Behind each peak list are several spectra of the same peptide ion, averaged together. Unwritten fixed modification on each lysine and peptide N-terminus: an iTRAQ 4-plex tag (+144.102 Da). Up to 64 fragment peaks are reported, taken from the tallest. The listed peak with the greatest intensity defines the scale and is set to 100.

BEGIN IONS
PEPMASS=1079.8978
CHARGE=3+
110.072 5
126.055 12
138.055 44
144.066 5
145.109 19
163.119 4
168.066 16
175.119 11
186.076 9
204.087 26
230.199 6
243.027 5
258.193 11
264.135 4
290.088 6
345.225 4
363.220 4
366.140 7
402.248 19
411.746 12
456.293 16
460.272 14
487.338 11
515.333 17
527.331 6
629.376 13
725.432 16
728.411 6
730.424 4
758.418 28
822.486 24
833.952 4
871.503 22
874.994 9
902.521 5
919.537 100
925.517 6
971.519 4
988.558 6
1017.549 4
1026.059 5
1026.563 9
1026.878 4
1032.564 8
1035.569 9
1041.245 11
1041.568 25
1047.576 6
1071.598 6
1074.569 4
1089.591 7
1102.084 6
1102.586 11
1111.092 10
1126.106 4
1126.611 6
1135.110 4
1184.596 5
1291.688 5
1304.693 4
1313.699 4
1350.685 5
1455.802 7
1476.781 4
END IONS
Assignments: 175.119 (y1), 456.293 (y4), 527.331 (y5), 725.432 (y7), 363.220 (y7 2+), 822.486 (y8), 411.746 (y8 2+), 919.537 (y9), 460.272 (y9 2+), 258.193 (b1), 345.225 (b2), 402.248 (b3), 515.333 (b4), 629.376 (b5), 758.418 (b6), 871.503 (b7), 1455.802 (b12), 728.411 (b12 2+), 874.994 (b15 2+), 925.517 (b16 2+), 1026.059 (b18 2+), 988.558 (y10-H3PO4), 1135.110 (y22-H3PO4 2+), 1017.549 (b18-NH3 2+), 1111.092 (b20-H3PO4 2+), 230.199 (a1), 487.338 (a4), 730.424 (a6), 145.109 (tag ion), 1026.563 (b18 2+ iso1)
Best candidate: LSGINEIPRPFSPPVTSNTS[Phospho]PPPTAPLAR
P(correct): 98%
PTMs: phosphorylation on S20; Molecular formula: C139[13C]3H230N38[15N]O45P; Source protein: F-BAR domain only protein 2 (Fcho2, Q3UQN2); Residues the ladder does not order: P8-S12, P13-V15, S17-N18, T19-S20, P23-T24, P26-A28

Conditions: The biological material was derived from Mus musculus. Which fragmentation method? HCD.